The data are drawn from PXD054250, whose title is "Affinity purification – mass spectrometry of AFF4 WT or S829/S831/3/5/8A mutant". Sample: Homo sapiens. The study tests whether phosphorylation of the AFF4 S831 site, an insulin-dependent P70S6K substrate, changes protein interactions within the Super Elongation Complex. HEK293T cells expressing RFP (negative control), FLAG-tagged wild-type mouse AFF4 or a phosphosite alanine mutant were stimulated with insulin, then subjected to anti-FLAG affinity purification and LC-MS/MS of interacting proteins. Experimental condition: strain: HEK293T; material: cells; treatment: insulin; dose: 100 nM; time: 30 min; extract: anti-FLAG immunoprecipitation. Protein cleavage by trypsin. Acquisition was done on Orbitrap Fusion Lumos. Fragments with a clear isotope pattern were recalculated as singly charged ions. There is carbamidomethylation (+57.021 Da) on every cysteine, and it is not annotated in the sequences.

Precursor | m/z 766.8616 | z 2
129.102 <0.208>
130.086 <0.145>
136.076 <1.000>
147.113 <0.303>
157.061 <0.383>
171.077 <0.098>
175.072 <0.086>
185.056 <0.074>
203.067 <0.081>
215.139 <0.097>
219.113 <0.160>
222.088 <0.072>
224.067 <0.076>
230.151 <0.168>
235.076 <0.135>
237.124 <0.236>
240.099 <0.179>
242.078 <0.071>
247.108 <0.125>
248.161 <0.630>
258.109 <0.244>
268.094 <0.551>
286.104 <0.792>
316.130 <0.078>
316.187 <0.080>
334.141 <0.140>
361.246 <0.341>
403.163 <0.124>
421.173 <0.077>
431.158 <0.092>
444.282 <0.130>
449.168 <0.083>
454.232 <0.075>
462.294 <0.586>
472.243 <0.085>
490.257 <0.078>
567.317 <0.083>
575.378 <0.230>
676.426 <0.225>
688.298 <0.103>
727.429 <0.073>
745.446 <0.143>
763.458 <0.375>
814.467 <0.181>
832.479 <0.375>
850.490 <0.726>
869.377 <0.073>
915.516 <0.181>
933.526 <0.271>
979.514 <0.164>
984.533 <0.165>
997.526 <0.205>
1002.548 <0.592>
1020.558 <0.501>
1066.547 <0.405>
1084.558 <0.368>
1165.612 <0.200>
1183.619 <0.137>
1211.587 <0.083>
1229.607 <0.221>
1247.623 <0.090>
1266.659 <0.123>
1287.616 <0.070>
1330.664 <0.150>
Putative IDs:
  DST(-h2o)YSM(ox)SSTLTLTK (prob. 0.80)
  D(-h2o)STYSM(ox)SSTLTLTK (prob. 0.10)
Same sequence; the site is what is uncertain.
Fragment ions (best match): y1 147.113 | y2 248.161 | y3 361.246 | y4 462.294 | y5 575.378 | y6 676.426 | y7 763.458 | y8 850.490 | y9 997.526 | y10 1084.558 | y11 1247.623 | y12 1330.664 | b2 203.067 | b3 286.104 | b4 449.168 | y1-18 129.102 | y1-17 130.086 | y2-18 230.151 | y4-18 444.282 | y7-18 745.446 | y8-18 832.479 | y9-64 933.526 | y9-18 979.514 | y9-18^2+ 490.257 | y10-64 1020.558 | y10-18 1066.547 | y11-64 1183.619 | y11-18 1229.607 | y12-64 1266.659 | b2-18 185.056 | b3-18 268.094 | b4-18 431.158 | a2 175.072 | a3 258.109 | a4 421.173 | int. ST(-h2o) 171.077 | int. TL 215.139 | int. T(-h2o)Y-28 219.113 | int. SM(ox) 235.076 | int. T(-h2o)Y 247.108 | int. ST(-h2o)Y-18 316.130 | int. TLT 316.187 | int. ST(-h2o)Y 334.141 | imm(Y) 136.076